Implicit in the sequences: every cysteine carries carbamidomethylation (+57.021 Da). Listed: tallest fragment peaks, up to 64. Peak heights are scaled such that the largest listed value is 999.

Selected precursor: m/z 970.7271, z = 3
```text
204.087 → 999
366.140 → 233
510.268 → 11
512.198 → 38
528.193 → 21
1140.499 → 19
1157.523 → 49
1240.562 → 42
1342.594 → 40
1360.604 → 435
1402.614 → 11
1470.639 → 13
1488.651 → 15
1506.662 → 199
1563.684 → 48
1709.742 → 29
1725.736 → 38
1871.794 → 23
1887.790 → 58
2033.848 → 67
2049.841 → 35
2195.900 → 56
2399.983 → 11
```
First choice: no confident match

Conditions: The biological material was derived from Homo sapiens. Sample details: strain: U2OS expressing HA-RelA; material: HA-RelA immunoprecipitate from cell lysate; genotype: stable HA-RelA expression; extract: TiO2 phosphopeptide enrichment; medium: DMEM with 10% fetal bovine serum. Proteolytic enzyme: trypsin. Instrument used: Q Exactive HF. Fragmentation used: CID.